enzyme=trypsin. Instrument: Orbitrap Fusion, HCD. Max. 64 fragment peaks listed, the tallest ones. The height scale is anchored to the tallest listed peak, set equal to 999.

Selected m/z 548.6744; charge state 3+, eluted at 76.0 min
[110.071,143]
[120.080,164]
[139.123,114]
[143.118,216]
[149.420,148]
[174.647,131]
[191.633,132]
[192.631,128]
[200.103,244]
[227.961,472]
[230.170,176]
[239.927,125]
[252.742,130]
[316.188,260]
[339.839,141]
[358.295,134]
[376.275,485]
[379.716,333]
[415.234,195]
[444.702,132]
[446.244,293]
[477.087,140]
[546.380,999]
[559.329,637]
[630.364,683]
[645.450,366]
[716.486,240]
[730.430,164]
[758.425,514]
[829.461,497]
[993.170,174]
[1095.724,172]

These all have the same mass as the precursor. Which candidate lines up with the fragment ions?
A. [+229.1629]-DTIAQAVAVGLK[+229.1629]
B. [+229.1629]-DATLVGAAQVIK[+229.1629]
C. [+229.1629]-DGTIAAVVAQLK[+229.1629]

[+229.1629]-DTIAQAVAVGLK[+229.1629], choice A. How many b and y ions match? 9 for A, 3 for B and 2 for C.

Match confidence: firm, 99%
Fragment matches: internal AQ = 200.103, tag ion = 230.170, y1 = 376.275, b2 = 446.244, y3 = 546.380, b3 = 559.329, b4 = 630.364, y4 = 645.450, y5 = 716.486, a5 = 730.430, b5 = 758.425, b6 = 829.461